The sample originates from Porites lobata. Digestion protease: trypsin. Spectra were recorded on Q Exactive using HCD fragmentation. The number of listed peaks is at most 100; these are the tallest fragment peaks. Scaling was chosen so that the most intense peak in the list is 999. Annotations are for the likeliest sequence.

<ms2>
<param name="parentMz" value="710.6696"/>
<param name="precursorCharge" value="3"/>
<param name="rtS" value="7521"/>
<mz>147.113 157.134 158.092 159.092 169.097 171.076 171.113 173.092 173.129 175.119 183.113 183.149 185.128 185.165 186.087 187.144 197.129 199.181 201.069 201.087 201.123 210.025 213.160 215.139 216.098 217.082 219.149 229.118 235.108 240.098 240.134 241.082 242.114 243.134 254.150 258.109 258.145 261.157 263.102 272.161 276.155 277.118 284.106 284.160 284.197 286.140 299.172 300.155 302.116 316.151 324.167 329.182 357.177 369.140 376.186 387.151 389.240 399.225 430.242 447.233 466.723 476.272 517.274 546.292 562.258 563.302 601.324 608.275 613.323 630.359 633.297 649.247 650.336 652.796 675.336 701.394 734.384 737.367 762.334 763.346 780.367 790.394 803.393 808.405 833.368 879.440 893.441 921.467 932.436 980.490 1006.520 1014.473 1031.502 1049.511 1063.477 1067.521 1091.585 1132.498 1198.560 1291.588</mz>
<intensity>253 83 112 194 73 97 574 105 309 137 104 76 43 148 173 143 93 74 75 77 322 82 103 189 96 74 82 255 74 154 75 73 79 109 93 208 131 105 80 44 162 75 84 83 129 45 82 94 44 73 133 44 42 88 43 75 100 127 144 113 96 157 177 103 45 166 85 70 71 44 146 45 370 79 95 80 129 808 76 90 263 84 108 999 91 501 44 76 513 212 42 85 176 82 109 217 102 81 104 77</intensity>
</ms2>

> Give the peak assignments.
  147.11 y1 +K
  276.16 y2 +E
  389.24 y3 +L
  476.27 y4 +S
  563.30 y5 +S
  650.34 y6 +S
  737.37 y7 +S
  808.41 y8 +A
  879.44 y9 +A
  980.49 y10 +T
  1067.52 y11 +S
  1198.56 y12 +M
  171.11 b2 +VA
  284.20 b3 +L
  399.23 b4 +D
  546.29 b5 +F
  675.34 b6 +E
  803.39 b7 +Q
  932.44 b8 +E
  1063.48 b9 +M
  258.15 y2-H2O
  790.39 y8-H2O
  1049.51 y11-H2O
  1132.50 b10-H2O
  157.13 AL-CO internal
  173.09 TA internal
  173.13 SL-CO internal
  183.11 SL-H2O internal
  185.13 AL internal
  201.12 SL internal
  215.14 LE-CO internal
  229.12 LD internal
  235.11 DF-CO internal
  240.10 EQ-H2O internal
  243.13 LE internal
  258.11 EQ internal
  263.10 DF internal
  277.12 FE internal
  300.16 ALD internal
  369.14 EQE-H2O internal
  376.19 LDF internal
  387.15 EQE internal

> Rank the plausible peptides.
VALDFEQEMSTAASSSSLEK
Confidence: almost certain, 99%

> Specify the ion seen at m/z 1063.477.
m/z 1063.477 represents b9, namely the first 9 residues (VALDFEQEM), charge 1+.

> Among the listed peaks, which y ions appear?
y1, y2, y3, y4, y5, y6, y7, y8, y9, y10, y11 and y12.